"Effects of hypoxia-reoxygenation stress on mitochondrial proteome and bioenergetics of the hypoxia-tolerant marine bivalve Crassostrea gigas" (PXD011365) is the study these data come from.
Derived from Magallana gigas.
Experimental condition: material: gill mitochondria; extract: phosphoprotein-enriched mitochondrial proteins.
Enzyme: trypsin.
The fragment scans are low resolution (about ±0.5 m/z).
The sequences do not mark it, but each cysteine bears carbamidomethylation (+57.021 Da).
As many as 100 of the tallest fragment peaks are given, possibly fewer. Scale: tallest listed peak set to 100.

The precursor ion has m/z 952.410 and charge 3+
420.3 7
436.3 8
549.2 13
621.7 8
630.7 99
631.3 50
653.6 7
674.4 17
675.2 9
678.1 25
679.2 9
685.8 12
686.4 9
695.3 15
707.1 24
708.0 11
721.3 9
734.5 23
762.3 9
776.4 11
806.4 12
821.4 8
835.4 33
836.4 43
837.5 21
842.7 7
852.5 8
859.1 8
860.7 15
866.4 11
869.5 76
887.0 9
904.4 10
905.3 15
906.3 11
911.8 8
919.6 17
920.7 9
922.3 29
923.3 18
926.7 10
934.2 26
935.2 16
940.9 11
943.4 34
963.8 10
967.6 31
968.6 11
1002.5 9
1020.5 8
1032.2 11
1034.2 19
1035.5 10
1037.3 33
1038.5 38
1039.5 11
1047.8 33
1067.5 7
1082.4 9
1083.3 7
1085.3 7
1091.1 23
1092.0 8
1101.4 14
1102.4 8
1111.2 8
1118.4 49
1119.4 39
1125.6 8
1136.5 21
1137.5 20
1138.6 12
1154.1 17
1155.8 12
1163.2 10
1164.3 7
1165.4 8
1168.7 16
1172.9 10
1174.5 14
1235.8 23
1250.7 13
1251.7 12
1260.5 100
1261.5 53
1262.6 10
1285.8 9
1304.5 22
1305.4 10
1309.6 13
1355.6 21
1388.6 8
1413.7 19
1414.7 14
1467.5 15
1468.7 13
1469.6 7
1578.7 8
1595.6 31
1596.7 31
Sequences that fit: {"TANVCESCPVGEYQPEDLQEECIK": "99%"}
Theoretical neutral mass: 2854.2096 Da
Intensity explained: 47%
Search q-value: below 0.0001
Observed mass: 2854.208 Da
Order not shown by the fragments: T1-E6, P9-V10, G11-E12, P15-E16, D17-L18, C22-K24
Explained peaks: 420.3 = y3, 549.2 = y4, 630.7 = y10^2+, 678.1 = y5, 679.2 = y5 M+1, 734.5 = b13^2+, 762.3 = b7, 776.4 = y12^2+, 806.4 = y6, 869.5 = y14^2+, 905.3 = b8-NH3, 906.3 = b8-NH3 M+1, 911.8 = b16^2+, 922.3 = b8, 923.3 = b8 M+1, 967.6 = y16^2+, 1047.8 = y17^2+, 1091.1 = y18^2+, 1101.4 = b10-NH3, 1102.4 = b10-NH3 M+1, 1118.4 = b10, 1119.4 = b10 M+1, 1154.1 = b20^2+, 1260.5 = y10, 1261.5 = y10 M+1, 1304.5 = b12, 1305.4 = b12 M+1, 1388.6 = y11, 1467.5 = b13, 1468.7 = b13 M+1, 1595.6 = b14, 1596.7 = b14 M+1